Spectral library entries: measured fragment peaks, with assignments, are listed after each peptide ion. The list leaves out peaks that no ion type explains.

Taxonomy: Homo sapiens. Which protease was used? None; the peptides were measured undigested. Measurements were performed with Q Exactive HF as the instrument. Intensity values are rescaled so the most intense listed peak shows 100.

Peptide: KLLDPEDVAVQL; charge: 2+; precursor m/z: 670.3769
101.072 | 18 <Imm-Q>
132.102 | 8 <y(1)>
143.118 | 5 <VA-CO internal>
171.113 | 6 <VA internal>
228.135 | 17 <VQ internal>
242.150 | 58 <y(2)-H2O>
243.134 | 36 <y(2)-NH3>
260.161 | 23 <y(2)>
342.131 | 5 <DPE internal>
441.197 | 4 <PEDV internal>
470.298 | 13 <b(4)>
512.235 | 6 <PEDVA internal>
611.304 | 5 <PEDVAV internal>
696.387 | 3 <b(6)>
811.421 | 25 <b(7)>
910.488 | 33 <b(8)>
953.534 | 4 <a(9)>
981.526 | 100 <b(9)>
1080.590 | 51 <b(10)>
Chance of being right: 0.99

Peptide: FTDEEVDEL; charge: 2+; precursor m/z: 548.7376
84.045 | 16 <Imm-E-H2O>
86.097 | 100 <Imm-L/I>
88.040 | 7 <Imm-D>
102.055 | 31 <Imm-E>
120.081 | 23 <Imm-F>
132.102 | 66 <y(1)>
215.103 | 4 <VD internal>
217.082 | 19 <TD internal>
221.128 | 6 <a(2)>
229.118 | 4 <EV internal>
243.134 | 40 <y(2)-H2O>
245.077 | 38 <DE internal>
249.124 | 6 <b(2)>
259.093 | 7 <EE internal>
344.145 | 4 <EVD internal>
346.123 | 4 <TDE internal>
346.142 | 4 <b(3)-H2O>
356.109 | 4 <DEE-H2O internal>
358.160 | 6 <y(3)-H2O>
364.150 | 7 <b(3)>
374.119 | 15 <DEE internal>
473.188 | 4 <DEEV internal>
475.167 | 9 <TDEE internal>
493.193 | 9 <b(4)>
604.224 | 5 <b(5)-H2O>
622.235 | 15 <b(5)>
Chance of being right: 0.99

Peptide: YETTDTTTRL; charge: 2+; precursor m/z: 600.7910
84.045 | 8 <Imm-E-H2O>
86.097 | 9 <Imm-L/I>
102.055 | 5 <Imm-E>
136.076 | 94 <Imm-Y>
265.119 | 70 <a(2)>
293.113 | 35 <b(2)>
376.148 | 4 <b(3)-H2O>
490.298 | 9 <y(4)>
591.347 | 33 <y(5)>
706.373 | 36 <y(6)>
807.421 | 43 <y(7)>
908.469 | 100 <y(8)>
1019.498 | 6 <y(9)-H2O>
1037.503 | 10 <y(9)>
Chance of being right: 0.99